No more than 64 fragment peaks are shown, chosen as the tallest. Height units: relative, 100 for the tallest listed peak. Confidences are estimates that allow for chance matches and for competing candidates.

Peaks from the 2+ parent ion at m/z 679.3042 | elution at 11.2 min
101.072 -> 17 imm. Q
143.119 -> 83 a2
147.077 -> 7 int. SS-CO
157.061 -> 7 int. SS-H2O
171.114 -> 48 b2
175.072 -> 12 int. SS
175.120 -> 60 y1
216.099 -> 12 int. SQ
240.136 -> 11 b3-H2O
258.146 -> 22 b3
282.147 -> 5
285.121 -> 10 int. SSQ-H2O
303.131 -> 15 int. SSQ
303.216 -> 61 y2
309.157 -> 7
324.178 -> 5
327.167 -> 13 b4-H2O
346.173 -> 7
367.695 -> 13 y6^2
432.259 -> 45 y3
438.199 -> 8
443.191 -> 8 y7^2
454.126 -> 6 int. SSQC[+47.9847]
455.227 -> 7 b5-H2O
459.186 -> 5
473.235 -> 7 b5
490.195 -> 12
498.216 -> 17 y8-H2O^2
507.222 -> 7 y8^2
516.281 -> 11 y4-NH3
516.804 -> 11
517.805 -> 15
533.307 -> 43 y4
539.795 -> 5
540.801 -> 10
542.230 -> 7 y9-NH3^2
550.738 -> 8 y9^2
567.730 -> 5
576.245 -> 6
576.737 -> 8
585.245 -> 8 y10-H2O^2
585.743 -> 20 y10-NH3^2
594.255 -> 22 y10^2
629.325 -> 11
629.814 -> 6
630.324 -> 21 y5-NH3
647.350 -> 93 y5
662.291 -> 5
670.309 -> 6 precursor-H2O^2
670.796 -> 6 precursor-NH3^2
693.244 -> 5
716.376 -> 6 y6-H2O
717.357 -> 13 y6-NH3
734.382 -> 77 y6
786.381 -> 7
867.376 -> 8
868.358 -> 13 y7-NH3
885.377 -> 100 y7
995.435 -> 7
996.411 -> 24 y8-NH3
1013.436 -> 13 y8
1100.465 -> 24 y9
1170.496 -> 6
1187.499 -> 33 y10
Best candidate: GLSSQC[+47.9847]SNTEKR, 90%
Mods: trioxidation on C6 | Theoretical neutral mass: 1356.5940 Da | Share of listed intensity explained: 86% | Cleavages seen: 10 of 11 | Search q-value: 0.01 | Taxon: Homo sapiens

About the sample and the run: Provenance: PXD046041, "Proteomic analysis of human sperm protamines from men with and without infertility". Organism of origin: Homo sapiens. The study assesses protamine isoforms and post-translational modifications in human sperm to find how they differ in infertile men with reduced sperm motility or low sperm count. Sperm from fertile normozoospermic men, infertile asthenozoospermic men and infertile oligoasthenoteratozoospermic men were analysed by top-down and bottom-up LC-MS. These bottom-up runs digest gel-isolated protamine bands with trypsin, chymotrypsin or elastase. Hypotonic sperm lysis, reduction/alkylation, HCl acid extraction and TCA precipitation of protamines; SDS-PAGE protamine 1/2 bands digested with trypsin, chymotrypsin or elastase; nanoLC C18 30 min gradient, Orbitrap Fusion Lumos data-dependent MS/MS. Recorded for this sample: material: sperm; extract: acid-extracted protamines, gel bands of protamine 1 and 2. For digestion, trypsin was used. For these measurements the instrument was Orbitrap Fusion Lumos.